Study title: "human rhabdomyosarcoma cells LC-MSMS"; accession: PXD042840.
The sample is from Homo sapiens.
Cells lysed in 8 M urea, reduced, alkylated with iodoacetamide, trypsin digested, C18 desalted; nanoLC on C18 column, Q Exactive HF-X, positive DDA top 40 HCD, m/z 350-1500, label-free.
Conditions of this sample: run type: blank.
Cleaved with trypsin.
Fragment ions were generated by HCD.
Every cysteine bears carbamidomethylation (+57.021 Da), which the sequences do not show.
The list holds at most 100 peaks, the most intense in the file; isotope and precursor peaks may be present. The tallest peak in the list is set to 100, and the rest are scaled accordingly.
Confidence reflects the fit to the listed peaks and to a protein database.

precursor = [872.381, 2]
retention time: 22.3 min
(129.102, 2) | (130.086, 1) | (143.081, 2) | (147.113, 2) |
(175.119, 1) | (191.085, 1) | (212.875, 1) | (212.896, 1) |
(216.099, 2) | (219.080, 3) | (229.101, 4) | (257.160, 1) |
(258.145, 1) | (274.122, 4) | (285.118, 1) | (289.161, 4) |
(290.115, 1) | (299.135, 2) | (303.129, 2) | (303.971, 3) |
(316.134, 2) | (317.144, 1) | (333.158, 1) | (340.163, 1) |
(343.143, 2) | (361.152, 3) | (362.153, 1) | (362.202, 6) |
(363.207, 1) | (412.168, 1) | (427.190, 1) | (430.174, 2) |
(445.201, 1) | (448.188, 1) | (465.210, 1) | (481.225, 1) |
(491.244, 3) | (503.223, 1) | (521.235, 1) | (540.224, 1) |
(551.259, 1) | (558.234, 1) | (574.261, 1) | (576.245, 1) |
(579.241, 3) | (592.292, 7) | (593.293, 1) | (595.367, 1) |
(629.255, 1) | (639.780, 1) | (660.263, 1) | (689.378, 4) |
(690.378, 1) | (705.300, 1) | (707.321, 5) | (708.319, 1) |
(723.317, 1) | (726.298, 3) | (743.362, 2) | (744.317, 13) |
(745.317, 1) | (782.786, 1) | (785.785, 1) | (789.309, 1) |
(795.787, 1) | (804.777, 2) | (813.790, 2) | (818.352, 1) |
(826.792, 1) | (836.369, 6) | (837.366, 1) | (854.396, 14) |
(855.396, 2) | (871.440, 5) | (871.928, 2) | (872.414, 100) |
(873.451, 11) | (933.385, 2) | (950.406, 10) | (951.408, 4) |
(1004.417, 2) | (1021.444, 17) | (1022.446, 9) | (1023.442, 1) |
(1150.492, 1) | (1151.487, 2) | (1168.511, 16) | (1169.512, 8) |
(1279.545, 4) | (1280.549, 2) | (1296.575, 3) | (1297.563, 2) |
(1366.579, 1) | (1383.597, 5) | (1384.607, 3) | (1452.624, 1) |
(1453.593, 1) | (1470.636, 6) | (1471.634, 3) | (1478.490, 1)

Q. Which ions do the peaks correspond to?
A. 147.113 [y1 +K]; 362.202 [y3 +SQ]; 491.244 [y4 +E]; 592.292 [y5 +T]; 707.321 [y6 +D]; 836.369 [y7 +E]; 950.406 [y8 +N]; 1021.444 [y9 +A]; 1168.511 [y10 +F]; 1296.575 [y11 +Q]; 1383.597 [y12 +S]; 1470.636 [y13 +S]; 143.081 [b2 +AA]; 274.122 [b3 +M]; 361.152 [b4 +S]; 448.188 [b5 +S]; 576.245 [b6 +Q]; 723.317 [b7 +F]; 129.102 [y1-H2O]; 130.086 [y1-NH3]; 257.160 [y2-H2O]; 258.145 [y2-NH3]; 818.352 [y7-H2O]; 933.385 [y8-NH3]; 1004.417 [y9-NH3]; 1150.492 [y10-H2O]; 1151.487 [y10-NH3]; 1279.545 [y11-NH3]; 639.780 [y11-H2O++]; 1366.579 [y12-NH3]; 1452.624 [y13-H2O]; 1453.593 [y13-NH3]; 343.143 [b4-H2O]; 430.174 [b5-H2O]; 558.234 [b6-H2O]; 705.300 [b7-H2O]; 333.158 [a4]; 191.085 [internal MS-CO]; 216.099 [internal SQ]; 219.080 [internal MS]; 285.118 [internal SSQ-H2O]; 290.115 [internal AMS]; 303.129 [internal SSQ]; 362.153 [b4 M+1]; 363.207 [y3 M+1]; 593.293 [y5 M+1]; 708.319 [y6 M+1]; 837.366 [y7 M+1]; 951.408 [y8 M+1]; 1022.446 [y9 M+1]; 1023.442 [y9 M+2]; 1169.512 [y10 M+1]; 1280.549 [y11-NH3 M+1]; 1384.607 [y12 M+1]; 1471.634 [y13 M+1]

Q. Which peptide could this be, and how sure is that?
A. AAMSSQFANEDTESQK
Assignment confidence: 99%

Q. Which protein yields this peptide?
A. Sodium-coupled neutral amino acid transporter 4 (SLC38A4, Q969I6), residues 36 to 51.

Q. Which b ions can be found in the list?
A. b2, b3, b4, b5, b6 and b7.

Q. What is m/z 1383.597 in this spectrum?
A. m/z 1383.597: y12, the last 12 residues (SQFANEDTESQK), charge 1+.

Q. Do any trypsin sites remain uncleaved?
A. No.